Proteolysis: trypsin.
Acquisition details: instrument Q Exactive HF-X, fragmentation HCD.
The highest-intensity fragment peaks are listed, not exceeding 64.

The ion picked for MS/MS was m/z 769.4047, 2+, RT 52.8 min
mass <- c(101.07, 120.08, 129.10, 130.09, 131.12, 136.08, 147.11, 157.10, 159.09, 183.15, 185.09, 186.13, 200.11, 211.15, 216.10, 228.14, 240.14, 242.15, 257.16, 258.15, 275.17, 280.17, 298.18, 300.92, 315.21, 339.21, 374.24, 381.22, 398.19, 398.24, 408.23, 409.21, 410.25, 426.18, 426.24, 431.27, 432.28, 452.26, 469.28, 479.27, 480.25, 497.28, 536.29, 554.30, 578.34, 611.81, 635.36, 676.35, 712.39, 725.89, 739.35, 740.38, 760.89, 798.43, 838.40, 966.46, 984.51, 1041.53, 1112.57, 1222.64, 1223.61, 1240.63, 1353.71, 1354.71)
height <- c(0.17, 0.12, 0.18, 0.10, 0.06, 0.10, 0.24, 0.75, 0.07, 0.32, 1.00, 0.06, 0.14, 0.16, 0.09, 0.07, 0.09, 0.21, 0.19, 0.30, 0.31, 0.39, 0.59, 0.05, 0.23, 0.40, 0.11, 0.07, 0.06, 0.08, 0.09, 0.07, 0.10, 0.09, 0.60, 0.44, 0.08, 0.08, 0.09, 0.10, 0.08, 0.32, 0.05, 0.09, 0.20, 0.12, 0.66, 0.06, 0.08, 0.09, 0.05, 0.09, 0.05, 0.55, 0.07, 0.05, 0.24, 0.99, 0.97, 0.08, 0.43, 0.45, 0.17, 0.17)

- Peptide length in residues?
  14 residues long.

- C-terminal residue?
  Lysine, i.e. K.

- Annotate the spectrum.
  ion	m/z
y(1)	147.11
y(2)	275.17
y(3)	374.24
y(4)	431.27
y(5)	578.34
y(6)	635.36
y(7)	798.43
y(8)	984.51
y(9)	1041.53
y(10)	1112.57
y(11)	1240.63
y(12)	1353.71
y(13)(2+)	725.89
b(2)	185.09
b(3)	298.18
b(4)	426.24
b(5)	497.28
b(6)	554.30
b(7)	740.38
y(1)-18	129.10
y(1)-17	130.09
y(2)-18	257.16
y(2)-17	258.15
y(11)-17	1223.61
b(3)-18	280.17
b(4)-18	408.23
b(4)-17	409.21
b(5)-18	479.27
b(5)-17	480.25
b(6)-18	536.29
a(2)	157.10
a(4)	398.24
a(5)	469.28
a(7)	712.39
parent-17(2+)	760.89
internal PI-28	183.15
internal QA	200.11
internal PI	211.15
internal VQ	228.14
internal IQ	242.15
internal PIQ	339.21
imm. Q	101.07
imm. F	120.08
imm. Y	136.08
imm. W	159.09
y(12) 13C	1354.71

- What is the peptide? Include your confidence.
  #1 SPIQAGWYGFGVQK (99%)